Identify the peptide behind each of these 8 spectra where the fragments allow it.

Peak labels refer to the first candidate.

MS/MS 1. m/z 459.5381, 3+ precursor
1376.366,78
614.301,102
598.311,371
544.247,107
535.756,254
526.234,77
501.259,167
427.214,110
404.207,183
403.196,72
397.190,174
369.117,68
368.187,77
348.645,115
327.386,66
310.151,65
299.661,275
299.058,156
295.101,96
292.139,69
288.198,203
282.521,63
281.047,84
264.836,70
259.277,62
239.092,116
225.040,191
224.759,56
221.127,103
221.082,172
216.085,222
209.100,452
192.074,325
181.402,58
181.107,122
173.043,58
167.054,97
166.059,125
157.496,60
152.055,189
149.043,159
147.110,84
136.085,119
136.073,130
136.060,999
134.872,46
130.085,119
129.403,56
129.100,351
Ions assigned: 129.100 is y1-H2O, 130.085 is y1-NH3, 147.110 is y1, 181.107 is a2, 209.100 is b2, 292.139 is b3-H2O, 299.661 is y6-H3PO4 2+, 310.151 is b3, 348.645 is y6 2+, 368.187 is y7-H3PO4 2+, 404.207 is y4-H3PO4, 501.259 is y5-H3PO4, 526.234 is b5-H2O, 535.756 is y10-H3PO4 2+, 544.247 is b5, 598.311 is y6-H3PO4
Rank 1: AHTFSHPPS(+79.97)STK
Assignment confidence: 0.65
Runners-up: AHTFSHPPSS(+79.97)TK (prob. 0.25); AHTFSHPPSST(+79.97)K (prob. 0.10)
Positional isomers that this scan does not fully resolve.
Organism: Homo sapiens

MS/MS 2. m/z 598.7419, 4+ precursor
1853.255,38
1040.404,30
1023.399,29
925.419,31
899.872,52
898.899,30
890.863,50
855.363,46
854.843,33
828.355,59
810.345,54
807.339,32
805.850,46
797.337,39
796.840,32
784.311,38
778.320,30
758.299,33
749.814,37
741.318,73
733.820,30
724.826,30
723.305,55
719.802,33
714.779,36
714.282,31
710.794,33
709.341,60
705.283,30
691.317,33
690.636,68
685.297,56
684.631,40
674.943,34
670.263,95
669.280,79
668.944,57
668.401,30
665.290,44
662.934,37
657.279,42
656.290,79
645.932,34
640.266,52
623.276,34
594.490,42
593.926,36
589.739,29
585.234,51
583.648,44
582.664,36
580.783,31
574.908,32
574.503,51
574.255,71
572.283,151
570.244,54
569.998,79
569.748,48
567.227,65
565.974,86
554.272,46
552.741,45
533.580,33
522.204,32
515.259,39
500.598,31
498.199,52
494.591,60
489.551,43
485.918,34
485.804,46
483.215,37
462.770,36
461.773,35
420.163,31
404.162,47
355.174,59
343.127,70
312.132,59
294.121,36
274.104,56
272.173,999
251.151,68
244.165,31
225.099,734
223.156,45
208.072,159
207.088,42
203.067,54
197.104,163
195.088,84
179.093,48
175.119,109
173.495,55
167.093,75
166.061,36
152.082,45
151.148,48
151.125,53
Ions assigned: 167.093 is int. HG-CO, 175.119 is y1, 195.088 is int. HG, 197.104 is a2, 203.067 is int. SD, 207.088 is b2-H2O, 225.099 is b2, 272.173 is y2, 274.104 is int. SDA, 294.121 is b3-H2O, 312.132 is b3, 355.174 is y7-H3PO4 2+, 404.162 is y7 2+, 483.215 is b10 2+, 498.199 is b5, 515.259 is y5-H3PO4, 522.204 is y14 3+, 567.227 is b6-H2O, 570.244 is b12 2+, 572.283 is y6-H3PO4, 574.255 is precursor-H3PO4 4+, 574.503 is precursor-H3PO4 4+ 13C, 574.908 is b17 3+, 585.234 is b6, 593.926 is b18 3+, 594.490 is precursor-NH3 4+, 665.290 is y13-H3PO4 2+, 670.263 is y6, 685.297 is b14 2+, 705.283 is y13-H2O 2+, 709.341 is y7-H3PO4, 714.282 is y13 2+, 714.779 is y13 2+ 13C, 719.802 is b15-H2O 2+, 723.305 is y21 3+, 733.820 is y14-H3PO4 2+, 741.318 is b8, 784.311 is b16-H2O 2+, 805.850 is y16-H3PO4 2+, 807.339 is y7, 810.345 is b9-H2O, 828.355 is b9, 854.843 is y16 2+, 855.363 is y17-H3PO4 2+, 898.899 is y18-H3PO4 2+, 925.419 is y9-H3PO4, 1023.399 is y9
Rank 1: SHSDASVGSHSSTESEHGSSS(+79.97)PR
Assignment confidence: 0.80
Runners-up: SHSDASVGSHSSTESEHGSS(+79.97)SPR (prob. 0.10); SHSDASVGSHSSTESEHGS(+79.97)SSPR (prob. 0.10)
Positional isomers that this scan does not fully resolve.
Organism: Homo sapiens

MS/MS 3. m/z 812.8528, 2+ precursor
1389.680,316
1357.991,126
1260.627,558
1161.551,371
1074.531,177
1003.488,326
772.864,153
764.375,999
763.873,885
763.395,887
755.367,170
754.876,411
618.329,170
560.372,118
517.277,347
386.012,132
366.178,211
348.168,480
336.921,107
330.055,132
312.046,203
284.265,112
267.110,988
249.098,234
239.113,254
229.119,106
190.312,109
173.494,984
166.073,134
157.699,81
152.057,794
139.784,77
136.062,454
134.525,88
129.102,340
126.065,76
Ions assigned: 229.119 is int. EV, 239.113 is a2, 249.098 is b2-H2O, 267.110 is b2, 348.168 is b3-H2O, 366.178 is b3, 517.277 is y5, 618.329 is y6, 763.873 is precursor-H3PO4 2+, 764.375 is precursor-H3PO4 2+ 13C, 1003.488 is y10-H3PO4, 1074.531 is y11-H3PO4, 1161.551 is y12-H3PO4, 1260.627 is y13-H3PO4, 1389.680 is y14-H3PO4
Rank 1: HEVSASTQS(+79.97)TPASSR
Assignment confidence: 0.50
Runners-up: HEVSAS(+79.97)TQSTPASSR (prob. 0.25); HEVSAST(+79.97)QSTPASSR (prob. 0.10); HEVSASTQST(+79.97)PASSR (prob. 0.05)
Positional isomers that this scan does not fully resolve.
Organism: Homo sapiens

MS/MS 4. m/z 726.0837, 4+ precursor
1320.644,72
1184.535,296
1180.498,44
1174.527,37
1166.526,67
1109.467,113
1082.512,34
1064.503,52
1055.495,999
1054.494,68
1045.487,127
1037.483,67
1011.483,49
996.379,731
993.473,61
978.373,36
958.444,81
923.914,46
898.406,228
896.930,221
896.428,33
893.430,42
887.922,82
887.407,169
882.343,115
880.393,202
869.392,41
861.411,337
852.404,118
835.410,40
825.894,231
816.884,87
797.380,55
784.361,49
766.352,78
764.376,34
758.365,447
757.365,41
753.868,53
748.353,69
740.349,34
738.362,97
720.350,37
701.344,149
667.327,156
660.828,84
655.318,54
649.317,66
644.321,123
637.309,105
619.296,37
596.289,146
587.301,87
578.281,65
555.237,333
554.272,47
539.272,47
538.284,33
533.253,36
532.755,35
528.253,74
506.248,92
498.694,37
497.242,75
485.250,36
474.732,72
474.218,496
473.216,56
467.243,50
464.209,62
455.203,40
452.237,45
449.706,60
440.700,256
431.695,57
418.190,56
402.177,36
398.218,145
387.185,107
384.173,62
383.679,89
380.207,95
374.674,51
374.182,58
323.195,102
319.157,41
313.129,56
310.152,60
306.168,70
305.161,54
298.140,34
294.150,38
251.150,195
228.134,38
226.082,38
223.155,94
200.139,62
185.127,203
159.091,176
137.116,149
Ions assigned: 159.091 is immonium W, 185.127 is y1, 200.139 is int. NL-CO, 223.155 is a2, 228.134 is int. NL, 251.150 is b2, 298.140 is int. EPA, 323.195 is int. WK(+8.01), 380.207 is b3-H2O, 387.185 is y3, 398.218 is b3, 402.177 is int. AGSW, 449.706 is b8-H3PO4 2+, 452.237 is int. WK(+8.01)E, 467.243 is b4-H2O, 474.218 is y4, 485.250 is b4, 498.694 is b8 2+, 506.248 is b9-H3PO4 2+, 528.253 is y11 2+, 539.272 is int. SWK(+8.01)E, 554.272 is b5-H3PO4, 555.237 is b9 2+, 587.301 is y5, 644.321 is y6, 649.317 is b13-H3PO4 2+, 655.318 is b6-H3PO4, 660.828 is y13 2+, 701.344 is y7, 740.349 is y8-H2O, 753.868 is y14 2+, 758.365 is y8, 784.361 is b7-H3PO4, 797.380 is y15 2+, 816.884 is y16-H2O 2+, 825.894 is y16 2+, 852.404 is y17-H2O 2+, 861.411 is y17 2+, 869.392 is y9-H2O, 882.343 is b7, 887.407 is y9, 887.922 is y18-H2O 2+, 896.930 is y18 2+, 898.406 is b8-H3PO4, 923.914 is b16 2+, 958.444 is y10, 978.373 is b8-H2O, 996.379 is b8, 1011.483 is b9-H3PO4, 1037.483 is y11-H2O, 1055.495 is y11, 1109.467 is b9, 1166.526 is y12-H2O, 1180.498 is b10, 1184.535 is y12, 1320.644 is y13
Rank 1: HLFSS(+79.97)TENLAAGSWK(+8.01)EPAEGGGLSSDR(+10.01)
Assignment confidence: 0.65
Runners-up: HLFSST(+79.97)ENLAAGSWK(+8.01)EPAEGGGLSSDR(+10.01) (prob. 0.20); HLFS(+79.97)STENLAAGSWK(+8.01)EPAEGGGLSSDR(+10.01) (prob. 0.15)
Positional isomers that this scan does not fully resolve.
Organism: Homo sapiens

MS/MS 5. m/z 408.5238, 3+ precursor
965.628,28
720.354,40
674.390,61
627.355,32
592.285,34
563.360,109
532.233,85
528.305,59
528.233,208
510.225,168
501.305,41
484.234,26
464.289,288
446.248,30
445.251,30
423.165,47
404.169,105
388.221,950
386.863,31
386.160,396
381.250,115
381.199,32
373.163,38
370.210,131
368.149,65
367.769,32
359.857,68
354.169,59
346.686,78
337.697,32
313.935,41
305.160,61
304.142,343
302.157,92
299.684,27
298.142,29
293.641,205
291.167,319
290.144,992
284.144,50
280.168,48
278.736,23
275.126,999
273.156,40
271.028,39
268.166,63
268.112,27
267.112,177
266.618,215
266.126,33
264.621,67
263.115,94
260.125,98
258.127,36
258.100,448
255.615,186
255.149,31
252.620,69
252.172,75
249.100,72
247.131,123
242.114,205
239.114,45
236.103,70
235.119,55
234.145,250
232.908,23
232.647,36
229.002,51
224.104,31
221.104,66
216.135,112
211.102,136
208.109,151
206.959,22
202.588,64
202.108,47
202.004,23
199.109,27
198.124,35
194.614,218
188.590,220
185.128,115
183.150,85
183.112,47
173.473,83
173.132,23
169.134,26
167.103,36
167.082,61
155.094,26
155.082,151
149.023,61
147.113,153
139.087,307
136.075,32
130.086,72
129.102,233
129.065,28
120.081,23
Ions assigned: 129.102 is y1-H2O, 130.086 is y1-NH3, 147.113 is y1, 194.614 is y4 2+, 216.135 is y2-H2O, 221.104 is b4-H3PO4 2+, 224.104 is int. PGS-H2O, 234.145 is y2, 242.114 is int. PGS, 247.131 is a2, 264.621 is b5-H3PO4 2+, 268.166 is int. LPG, 273.156 is y3-H2O, 275.126 is b2, 291.167 is y3, 299.684 is y6 2+, 354.169 is b3-H2O, 370.210 is y4-H2O, 388.221 is y4, 501.305 is y5, 528.233 is b5-H3PO4
Rank 1: HHPS(+79.97)SPLPGSK
Assignment confidence: 0.65
Runners-up: HHPSS(+79.97)PLPGSK (prob. 0.30)
Positional isomers that this scan does not fully resolve.
Organism: Homo sapiens

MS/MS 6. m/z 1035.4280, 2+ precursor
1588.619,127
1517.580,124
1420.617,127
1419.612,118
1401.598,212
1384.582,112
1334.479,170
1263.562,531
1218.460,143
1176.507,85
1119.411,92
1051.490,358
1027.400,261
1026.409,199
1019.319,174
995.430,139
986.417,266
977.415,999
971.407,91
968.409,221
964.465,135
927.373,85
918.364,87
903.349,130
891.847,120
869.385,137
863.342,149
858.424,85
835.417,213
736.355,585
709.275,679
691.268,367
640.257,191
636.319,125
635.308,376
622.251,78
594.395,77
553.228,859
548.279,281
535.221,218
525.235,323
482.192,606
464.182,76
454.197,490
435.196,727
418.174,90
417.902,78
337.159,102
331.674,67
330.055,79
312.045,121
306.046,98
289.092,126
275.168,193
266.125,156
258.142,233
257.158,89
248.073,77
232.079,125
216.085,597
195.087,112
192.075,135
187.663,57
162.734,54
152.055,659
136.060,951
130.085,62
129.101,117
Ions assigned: 129.101 is y1-H2O, 130.085 is y1-NH3, 195.087 is int. GH, 257.158 is y2-H2O, 258.142 is y2-NH3, 266.125 is int. AGH, 275.168 is y2, 289.092 is int. C(+57.02)Q, 337.159 is int. AGHA, 418.174 is y3-NH3, 435.196 is y3, 454.197 is a5, 464.182 is b5-H2O, 482.192 is b5, 525.235 is a6, 535.221 is b6-H2O, 548.279 is y4, 553.228 is b6, 622.251 is b7-H2O, 635.308 is y5, 636.319 is y5 13C, 640.257 is b7, 709.275 is b8-H3PO4, 736.355 is y6, 835.417 is y7, 863.342 is y15 2+, 891.847 is y16 2+, 918.364 is y17-H2O 2+, 927.373 is y17 2+, 964.465 is y8, 986.417 is precursor-H3PO4 2+, 1019.319 is b10, 1026.409 is precursor-H2O 2+, 1051.490 is y9, 1263.562 is y11, 1334.479 is b13, 1419.612 is y13-H3PO4, 1420.617 is y13-H3PO4 13C, 1517.580 is y13, 1588.619 is y14
Rank 1: SEAGHASS(+79.97)PDSEVTSLC(+57.02)QK
Assignment confidence: 0.98
Chemical formula: C79H129N24O37PS
Calculated monoisotopic mass: 2068.8409 Da
Precursor error: +0.3 ppm
Organism: Homo sapiens
Order not fixed by the main ion series: S1-E2, P9-D10, Q18-K19

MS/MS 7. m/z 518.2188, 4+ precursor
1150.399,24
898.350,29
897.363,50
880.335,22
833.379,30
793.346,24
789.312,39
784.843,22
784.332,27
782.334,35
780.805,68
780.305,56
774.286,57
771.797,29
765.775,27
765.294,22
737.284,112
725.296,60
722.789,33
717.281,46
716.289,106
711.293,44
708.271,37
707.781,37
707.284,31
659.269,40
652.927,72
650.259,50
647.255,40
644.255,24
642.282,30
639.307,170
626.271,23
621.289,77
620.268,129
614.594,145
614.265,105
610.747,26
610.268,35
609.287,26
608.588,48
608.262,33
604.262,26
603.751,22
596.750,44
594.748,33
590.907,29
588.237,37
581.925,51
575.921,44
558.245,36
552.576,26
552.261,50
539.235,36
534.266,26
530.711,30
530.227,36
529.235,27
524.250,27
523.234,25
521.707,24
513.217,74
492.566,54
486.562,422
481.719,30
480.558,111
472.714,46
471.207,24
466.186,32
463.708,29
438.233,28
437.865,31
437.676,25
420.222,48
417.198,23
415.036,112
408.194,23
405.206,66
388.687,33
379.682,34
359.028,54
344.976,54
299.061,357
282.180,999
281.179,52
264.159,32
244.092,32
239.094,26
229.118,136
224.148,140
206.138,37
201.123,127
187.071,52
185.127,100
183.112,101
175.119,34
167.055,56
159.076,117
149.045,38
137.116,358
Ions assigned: 185.127 is y1, 201.123 is a2, 229.118 is b2, 282.180 is y2, 388.687 is y7-H3PO4 2+, 417.198 is y8-H3PO4 2+, 437.676 is y7 2+, 438.233 is y4-H3PO4, 466.186 is y8 2+, 481.719 is y9-H3PO4 2+, 521.707 is y9-H2O 2+, 530.711 is y9 2+, 539.235 is y10-H3PO4 2+, 590.907 is y15 3+, 603.751 is y11-H3PO4 2+, 604.262 is y11-H3PO4 2+ 13C, 614.594 is y16 3+, 639.307 is y6-H3PO4, 650.259 is y5, 652.927 is y17 3+, 725.296 is y13-H3PO4 2+, 737.284 is y6, 765.775 is y13-NH3 2+, 774.286 is y13 2+, 793.346 is y14-H3PO4 2+, 833.379 is y8-H3PO4
Rank 1: IDASK(+8.01)NEEDEGHSNSS(+79.97)PR(+10.01)
Assignment confidence: 0.90
Runners-up: IDASK(+8.01)NEEDEGHSNS(+79.97)SPR(+10.01) (prob. 0.10)
Positional isomers that this scan does not fully resolve.
Chemical formula: C65[13C]12H123N20[15N]6O38P
Calculated monoisotopic mass: 2068.8454 Da
Precursor error: +0.3 ppm
Organism: Homo sapiens
Order not fixed by the main ion series: S4-K5, N6-D9, N14-S16

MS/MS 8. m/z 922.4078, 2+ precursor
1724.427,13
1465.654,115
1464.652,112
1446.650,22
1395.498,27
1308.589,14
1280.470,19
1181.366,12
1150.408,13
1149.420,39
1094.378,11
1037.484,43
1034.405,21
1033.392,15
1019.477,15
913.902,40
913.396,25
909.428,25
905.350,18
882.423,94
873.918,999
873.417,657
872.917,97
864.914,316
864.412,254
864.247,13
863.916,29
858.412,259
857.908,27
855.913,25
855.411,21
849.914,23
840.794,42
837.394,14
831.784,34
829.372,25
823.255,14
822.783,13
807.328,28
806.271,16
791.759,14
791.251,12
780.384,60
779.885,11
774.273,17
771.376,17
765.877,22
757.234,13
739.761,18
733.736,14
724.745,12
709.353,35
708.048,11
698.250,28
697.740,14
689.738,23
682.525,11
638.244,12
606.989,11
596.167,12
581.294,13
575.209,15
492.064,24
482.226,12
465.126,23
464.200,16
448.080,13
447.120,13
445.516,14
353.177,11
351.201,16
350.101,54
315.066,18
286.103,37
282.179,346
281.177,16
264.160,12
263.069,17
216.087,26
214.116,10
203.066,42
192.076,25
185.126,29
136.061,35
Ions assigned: 185.126 is y1, 282.179 is y2, 351.201 is y3-H3PO4, 353.177 is b3, 482.226 is b4, 581.294 is b5, 709.353 is b6, 780.384 is b7, 807.328 is y7, 829.372 is y14 2+, 837.394 is y8-H3PO4, 873.417 is precursor-H3PO4 2+, 873.918 is precursor-H3PO4 2+ 13C, 909.428 is b8, 913.396 is precursor-H2O 2+, 913.902 is precursor-NH3 2+, 1019.477 is b9-H2O, 1037.484 is b9, 1308.589 is b12, 1464.652 is b14-H3PO4, 1465.654 is b14-H3PO4 13C
Rank 1: ADR(+10.01)EVQAEQPSSSS(+79.97)PR(+10.01)
Assignment confidence: 0.95
Chemical formula: C57[13C]12H115N16[15N]8O32P
Calculated monoisotopic mass: 1842.8012 Da
Precursor error: -0.1 ppm
Organism: Homo sapiens
Order not fixed by the main ion series: A1-D2, P10-S12, S13-S14

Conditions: Biological source: Homo sapiens. Tandem mass spectra were obtained on Orbitrap Fusion.